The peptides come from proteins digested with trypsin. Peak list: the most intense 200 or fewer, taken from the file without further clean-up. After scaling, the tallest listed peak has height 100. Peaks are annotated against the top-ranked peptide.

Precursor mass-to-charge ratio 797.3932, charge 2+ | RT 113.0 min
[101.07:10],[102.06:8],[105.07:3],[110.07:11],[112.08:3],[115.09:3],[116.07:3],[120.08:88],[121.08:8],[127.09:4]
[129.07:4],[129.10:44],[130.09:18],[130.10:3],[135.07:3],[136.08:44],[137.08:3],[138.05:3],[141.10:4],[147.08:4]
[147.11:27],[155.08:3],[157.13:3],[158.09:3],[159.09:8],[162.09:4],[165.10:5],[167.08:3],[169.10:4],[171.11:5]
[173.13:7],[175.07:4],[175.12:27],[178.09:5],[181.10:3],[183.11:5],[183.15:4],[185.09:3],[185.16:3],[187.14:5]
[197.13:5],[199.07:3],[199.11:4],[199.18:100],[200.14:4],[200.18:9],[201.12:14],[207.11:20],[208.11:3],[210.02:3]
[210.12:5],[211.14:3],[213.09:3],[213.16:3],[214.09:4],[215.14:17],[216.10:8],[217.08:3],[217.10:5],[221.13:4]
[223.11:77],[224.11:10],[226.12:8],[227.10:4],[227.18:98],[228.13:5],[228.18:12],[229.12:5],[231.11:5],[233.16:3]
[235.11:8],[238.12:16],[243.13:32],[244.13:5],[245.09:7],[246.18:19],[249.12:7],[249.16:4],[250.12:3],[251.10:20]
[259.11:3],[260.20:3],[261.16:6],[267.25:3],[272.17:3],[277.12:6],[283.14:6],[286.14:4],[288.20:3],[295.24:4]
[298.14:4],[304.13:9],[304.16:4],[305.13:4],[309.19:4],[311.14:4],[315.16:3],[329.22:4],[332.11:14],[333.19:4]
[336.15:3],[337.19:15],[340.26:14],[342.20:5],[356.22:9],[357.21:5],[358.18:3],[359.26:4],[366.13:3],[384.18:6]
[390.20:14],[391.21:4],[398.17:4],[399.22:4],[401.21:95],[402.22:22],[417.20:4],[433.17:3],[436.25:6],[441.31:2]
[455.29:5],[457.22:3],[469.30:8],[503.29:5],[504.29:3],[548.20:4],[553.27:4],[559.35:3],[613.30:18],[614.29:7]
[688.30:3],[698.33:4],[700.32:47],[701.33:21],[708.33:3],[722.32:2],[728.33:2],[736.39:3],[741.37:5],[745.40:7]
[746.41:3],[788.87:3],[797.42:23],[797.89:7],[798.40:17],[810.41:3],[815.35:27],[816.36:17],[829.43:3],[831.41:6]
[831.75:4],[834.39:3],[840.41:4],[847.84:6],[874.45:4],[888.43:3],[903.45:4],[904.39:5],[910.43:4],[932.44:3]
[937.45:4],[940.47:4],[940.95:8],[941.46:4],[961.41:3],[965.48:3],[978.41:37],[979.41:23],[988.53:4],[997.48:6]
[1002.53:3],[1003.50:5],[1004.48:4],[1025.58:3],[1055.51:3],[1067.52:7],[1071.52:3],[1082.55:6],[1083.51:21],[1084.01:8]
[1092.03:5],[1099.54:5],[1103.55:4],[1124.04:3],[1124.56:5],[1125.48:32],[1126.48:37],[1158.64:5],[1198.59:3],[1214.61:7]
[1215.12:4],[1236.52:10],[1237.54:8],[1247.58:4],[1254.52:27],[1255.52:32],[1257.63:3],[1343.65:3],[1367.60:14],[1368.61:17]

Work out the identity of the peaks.
y1 175.12; y2 304.16; y3 401.21; y5 613.30; y6 700.32; y7 815.35; y8 978.41; y9 1125.48; y10 1254.52; y11 1367.60; b2 227.18; b3 340.26; b4 469.30; y1-17 158.09; y3-17 384.18; y10-18 1236.52; a2 199.18; int. SP-18 167.08; int. SP 185.09; int. PE-28 199.11; int. PD 213.09; int. IE-28 215.14; int. PE 227.10; int. IE 243.13; int. EF-28 249.12; int. EF 277.12; int. FY-28 283.14; int. FY 311.14; int. LIE 356.22; int. IEF 390.20; int. LIEF 503.29; int. IEFY 553.27; E immonium 102.06; F immonium 120.08; Y immonium 136.08; F immonium 13C 121.08; Y immonium 13C 137.08; a2 13C 200.18; b2 13C 228.18; int. IEF 13C 391.21; y3 13C 402.22; int. LIEF 13C 504.29; y5 13C 614.29; y6 13C 701.33; y7 13C 816.36; y8 13C 979.41; y9 13C 1126.48; y10 13C 1255.52; y11 13C 1368.61

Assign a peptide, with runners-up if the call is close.
LLIEFYDSPDPER (secure)